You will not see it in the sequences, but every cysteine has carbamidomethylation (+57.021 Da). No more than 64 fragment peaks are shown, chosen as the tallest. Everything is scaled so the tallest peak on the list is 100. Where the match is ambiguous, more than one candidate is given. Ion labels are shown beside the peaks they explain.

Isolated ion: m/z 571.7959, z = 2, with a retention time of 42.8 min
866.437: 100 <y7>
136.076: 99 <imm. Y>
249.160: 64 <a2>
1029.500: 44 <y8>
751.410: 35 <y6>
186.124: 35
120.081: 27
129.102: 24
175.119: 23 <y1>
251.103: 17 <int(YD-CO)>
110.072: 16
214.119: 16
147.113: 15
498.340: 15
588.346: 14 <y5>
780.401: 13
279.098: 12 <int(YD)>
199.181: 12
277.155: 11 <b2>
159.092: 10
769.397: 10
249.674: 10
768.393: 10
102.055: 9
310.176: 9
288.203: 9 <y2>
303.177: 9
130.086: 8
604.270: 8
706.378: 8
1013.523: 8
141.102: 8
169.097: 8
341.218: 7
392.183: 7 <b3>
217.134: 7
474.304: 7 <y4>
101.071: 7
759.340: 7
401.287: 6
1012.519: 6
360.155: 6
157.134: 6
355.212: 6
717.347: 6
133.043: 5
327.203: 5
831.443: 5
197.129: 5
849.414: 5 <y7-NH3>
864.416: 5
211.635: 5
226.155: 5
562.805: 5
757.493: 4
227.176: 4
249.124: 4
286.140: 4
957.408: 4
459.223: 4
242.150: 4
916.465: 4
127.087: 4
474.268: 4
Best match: IYDYNSVIR
How sure: 99%
Lower-ranked matches: none found
Mods: none
Calculated monoisotopic mass: 1141.5768 Da
Precursor error: +0.4 ppm
Backbone bonds with an ion: 7 of 8
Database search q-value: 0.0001
Protein's organism: Mus musculus
Observed mass: 1141.577 Da
Stretches of unproven order: S6-V7

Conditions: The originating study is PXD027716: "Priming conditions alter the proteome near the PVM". Taxonomy: Mus musculus. Proteolysis was carried out with trypsin. The instrument in this experiment was Q Exactive HF; ions were fragmented by HCD.